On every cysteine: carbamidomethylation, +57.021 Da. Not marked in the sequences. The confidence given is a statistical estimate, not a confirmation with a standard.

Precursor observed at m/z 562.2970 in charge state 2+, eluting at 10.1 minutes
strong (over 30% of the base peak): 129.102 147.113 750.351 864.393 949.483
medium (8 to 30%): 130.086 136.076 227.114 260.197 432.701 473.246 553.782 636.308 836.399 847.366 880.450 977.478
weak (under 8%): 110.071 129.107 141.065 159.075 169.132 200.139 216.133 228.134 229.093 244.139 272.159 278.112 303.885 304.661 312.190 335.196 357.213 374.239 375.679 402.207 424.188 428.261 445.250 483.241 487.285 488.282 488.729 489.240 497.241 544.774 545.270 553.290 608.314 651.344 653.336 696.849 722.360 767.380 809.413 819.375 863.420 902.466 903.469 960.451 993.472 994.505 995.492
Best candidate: SRASAYNNLK
Chance of being right: 99%
Molecular formula: C47H78N16O16
Monoisotopic mass: 1122.5782 Da
Error: +1.1 ppm
Backbone bonds with an ion: 8 of 9
Taxon: Homo sapiens
Measured neutral mass: 1122.579 Da
Ion assignments:
b8: 864.393
b7: 750.351
y1-H2O: 129.102
y1: 147.113
a9: 949.483
b6: 636.308
y1-NH3: 130.086
b9: 977.478
a8: 836.399
b5: 473.246
parent-NH3++: 553.782
Imm-Y: 136.076
y2: 260.197
b8++: 432.701
b2-NH3: 227.114
y8: 880.450
b8-NH3: 847.366
a6: 608.314
b8-NH3++: 424.188
y7: 809.413
y3: 374.239
parent-H2O++: 553.290
a7: 722.360
NN internal: 229.093
y5: 651.344
y3-NH3: 357.213
NL internal: 228.134
b7++: 375.679
NL-CO internal: 200.139
y4: 488.282
a5: 445.250
b9++: 489.240
b2: 244.139
AS internal: 159.075
b9-NH3: 960.451
YN internal: 278.112
AS-H2O internal: 141.065
b4: 402.207
y8-NH3: 863.420

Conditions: organism=Homo sapiens. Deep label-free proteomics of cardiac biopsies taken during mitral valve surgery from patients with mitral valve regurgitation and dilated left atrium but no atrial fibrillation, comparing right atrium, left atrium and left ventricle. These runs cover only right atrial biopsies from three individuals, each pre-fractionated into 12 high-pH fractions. Sample conditions: material: right atrium biopsy; clinical group: mitral valve regurgitation; fraction: 9. Peptides were generated by digestion with trypsin. Fragmentation: HCD; instrument: Q Exactive.